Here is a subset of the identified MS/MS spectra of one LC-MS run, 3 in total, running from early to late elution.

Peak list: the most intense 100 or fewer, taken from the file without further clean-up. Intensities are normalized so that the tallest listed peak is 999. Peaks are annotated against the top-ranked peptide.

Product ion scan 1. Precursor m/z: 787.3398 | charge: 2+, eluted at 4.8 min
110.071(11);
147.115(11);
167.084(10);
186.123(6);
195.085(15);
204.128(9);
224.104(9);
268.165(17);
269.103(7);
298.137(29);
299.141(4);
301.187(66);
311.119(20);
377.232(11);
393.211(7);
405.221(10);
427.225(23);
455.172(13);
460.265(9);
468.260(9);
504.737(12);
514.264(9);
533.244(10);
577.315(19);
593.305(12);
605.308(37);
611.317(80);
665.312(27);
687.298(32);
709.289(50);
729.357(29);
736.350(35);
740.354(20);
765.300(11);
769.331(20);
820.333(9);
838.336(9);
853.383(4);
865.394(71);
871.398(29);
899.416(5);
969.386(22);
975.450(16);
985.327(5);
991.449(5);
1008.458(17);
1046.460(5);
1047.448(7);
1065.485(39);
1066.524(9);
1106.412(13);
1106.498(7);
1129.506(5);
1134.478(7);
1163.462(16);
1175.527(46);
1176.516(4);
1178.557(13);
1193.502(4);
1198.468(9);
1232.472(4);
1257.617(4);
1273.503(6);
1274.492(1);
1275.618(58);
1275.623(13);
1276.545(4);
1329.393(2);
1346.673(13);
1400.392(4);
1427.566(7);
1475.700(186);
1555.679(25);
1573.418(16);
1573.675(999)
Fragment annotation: 110.07 H immonium, 147.12 y1, 186.12 y2-H2O, 268.17 int(PLG), 298.14 b3, 299.14 b3+i, 301.19 y3, 393.21 b4-H2O, 427.23 y5-H3PO4, 455.17 int(GHME), 504.74 y10-H3PO4(2+), 514.26 y6-H3PO4, 533.24 y11-H3PO4(2+), 577.32 a6, 605.31 b6, 611.32 y7-H3PO4, 665.31 b14-H3PO4(2+), 687.30 y13(2+), 709.29 y7, 736.35 b7, 740.35 y8-H3PO4, 820.33 y8-H2O, 838.34 y8, 865.39 b8, 871.40 y9-H3PO4, 969.39 y9, 1008.46 y10-H3PO4, 1065.49 y11-H3PO4, 1106.41 y10, 1106.50 b11, 1163.46 y11, 1175.53 b12-H3PO4, 1178.56 y12-H3PO4, 1273.50 b12, 1275.62 y13-H3PO4, 1276.55 y12, 1346.67 y14-H3PO4, 1427.57 b14, 1573.68 precursor
Proposed peptide: [Acetyl]-SAPLGHMEPSGS[Phospho]PGK
ID confidence: 90%
Also possible: [Acetyl]-SAPLGHMEPS[Phospho]GSPGK (5%)
The peaks do not settle the modification site.

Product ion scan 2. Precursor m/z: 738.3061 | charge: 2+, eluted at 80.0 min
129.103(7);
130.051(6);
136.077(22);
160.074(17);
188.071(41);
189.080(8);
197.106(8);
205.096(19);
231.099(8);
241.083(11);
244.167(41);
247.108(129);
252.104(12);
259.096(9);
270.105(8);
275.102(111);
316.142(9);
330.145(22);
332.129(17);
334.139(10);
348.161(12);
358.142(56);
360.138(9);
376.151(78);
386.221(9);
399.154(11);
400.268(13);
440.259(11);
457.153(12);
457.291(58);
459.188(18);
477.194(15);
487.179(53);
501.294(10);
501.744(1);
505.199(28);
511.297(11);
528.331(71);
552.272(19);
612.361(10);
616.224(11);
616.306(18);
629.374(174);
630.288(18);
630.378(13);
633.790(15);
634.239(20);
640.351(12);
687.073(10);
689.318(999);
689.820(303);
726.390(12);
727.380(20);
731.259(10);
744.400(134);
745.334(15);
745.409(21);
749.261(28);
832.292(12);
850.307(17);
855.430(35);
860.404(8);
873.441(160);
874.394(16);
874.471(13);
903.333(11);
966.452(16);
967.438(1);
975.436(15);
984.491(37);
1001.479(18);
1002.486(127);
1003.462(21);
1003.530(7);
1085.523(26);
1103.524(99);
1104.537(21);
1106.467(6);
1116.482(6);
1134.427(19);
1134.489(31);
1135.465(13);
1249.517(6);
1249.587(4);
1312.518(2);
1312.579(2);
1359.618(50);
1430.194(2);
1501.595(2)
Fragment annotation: 129.10 y1-H2O, 136.08 Y immonium, 231.10 int(TE), 244.17 y2, 275.10 b2-H3PO4, 360.14 int(TEE), 376.15 b3-H3PO4, 400.27 y3, 440.26 y4-NH3, 457.29 y4, 501.74 y9(2+), 505.20 b4-H3PO4, 511.30 y5-NH3, 528.33 y5, 552.27 y10(2+), 629.37 y6, 630.38 y6+i, 633.79 y11(2+), 634.24 b5-H3PO4, 689.32 precursor-H3PO4(2+), 689.82 precursor-H3PO4(2+)+i, 726.39 y7-H2O, 727.38 y7-NH3, 744.40 y7, 745.41 y7+i, 749.26 b6-H3PO4, 850.31 b7-H3PO4, 855.43 y8-H2O, 873.44 y8, 984.49 y9-H2O, 1002.49 y9, 1085.52 y10-H2O, 1103.52 y10, 1104.54 y10+i, 1134.49 b10-H3PO4, 1249.59 y11-NH3
Proposed peptide: [Acetyl]-S[Phospho]YTEEDTAGRPK
ID confidence: 99%

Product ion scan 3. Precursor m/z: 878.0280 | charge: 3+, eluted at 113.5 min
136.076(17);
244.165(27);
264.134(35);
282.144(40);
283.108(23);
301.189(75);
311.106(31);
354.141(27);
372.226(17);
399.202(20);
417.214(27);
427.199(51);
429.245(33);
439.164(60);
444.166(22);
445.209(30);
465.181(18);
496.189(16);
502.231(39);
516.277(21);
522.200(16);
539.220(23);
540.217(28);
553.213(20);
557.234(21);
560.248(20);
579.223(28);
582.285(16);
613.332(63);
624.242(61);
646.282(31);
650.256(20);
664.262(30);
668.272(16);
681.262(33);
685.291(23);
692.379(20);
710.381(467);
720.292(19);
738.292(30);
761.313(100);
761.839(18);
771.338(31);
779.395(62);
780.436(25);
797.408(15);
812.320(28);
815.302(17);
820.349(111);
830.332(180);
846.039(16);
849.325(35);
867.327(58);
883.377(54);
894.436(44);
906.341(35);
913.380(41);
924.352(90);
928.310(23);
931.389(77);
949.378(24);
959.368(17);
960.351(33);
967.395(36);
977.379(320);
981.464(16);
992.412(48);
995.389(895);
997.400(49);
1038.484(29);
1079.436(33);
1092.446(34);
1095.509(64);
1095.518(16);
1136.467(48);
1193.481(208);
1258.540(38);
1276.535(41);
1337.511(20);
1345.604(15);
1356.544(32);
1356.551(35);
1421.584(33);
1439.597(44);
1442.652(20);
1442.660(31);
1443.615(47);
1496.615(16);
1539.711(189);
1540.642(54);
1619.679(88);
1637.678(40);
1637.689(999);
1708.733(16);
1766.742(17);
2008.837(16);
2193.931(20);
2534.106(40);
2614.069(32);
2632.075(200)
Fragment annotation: 136.08 Y immonium, 244.17 y2, 264.13 int(PPS-H2O), 282.14 int(PPS), 283.11 a2, 301.19 y3, 311.11 b2, 372.23 y4, 429.25 y5, 439.16 b3, 445.21 int(PPSY), 496.19 b4, 502.23 int(PPSYG), 516.28 y6, 540.22 y11(2+), 553.21 b5, 560.25 b6-CH4SO, 613.33 y7, 624.24 b6, 681.26 b7, 692.38 y8-H2O, 710.38 y8, 720.29 b8-H2O, 738.29 b8, 779.40 y9-H3PO4, 849.33 b9-H2O, 867.33 b9, 883.38 y19(2+), 894.44 y10-H3PO4, 906.34 b10-H2O, 924.35 b10, 931.39 b11-CH4SO, 967.40 y21-H2O(2+), 977.38 b11-H2O, 981.46 y11-H3PO4, 992.41 y10, 995.39 b11, 1038.48 y12-H3PO4, 1079.44 y11, 1092.45 b12, 1095.51 y13-H3PO4, 1136.47 y12, 1193.48 y13, 1258.54 b14-H2O, 1276.54 b14, 1345.60 y15-H3PO4, 1356.54 y14, 1421.58 b15-H2O, 1439.60 b15, 1442.65 y16-H3PO4, 1496.62 b16, 1539.71 y17-H3PO4, 1540.64 y16, 1619.68 y17-H2O, 1637.69 y17, 1708.73 y18, 2008.84 y22, 2193.93 y25, 2632.08 precursor
Proposed peptide: M[Oxidation]YQGGAGGEGAPPSYGGSDS[Phospho]PPSGAGPK
ID confidence: 98%

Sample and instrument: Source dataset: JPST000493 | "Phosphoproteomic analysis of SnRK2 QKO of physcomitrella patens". Recorded for this sample: organism: Physcomitrella patens. Enzymatic digestion was performed using trypsin. The spectra were recorded on TripleTOF 5600.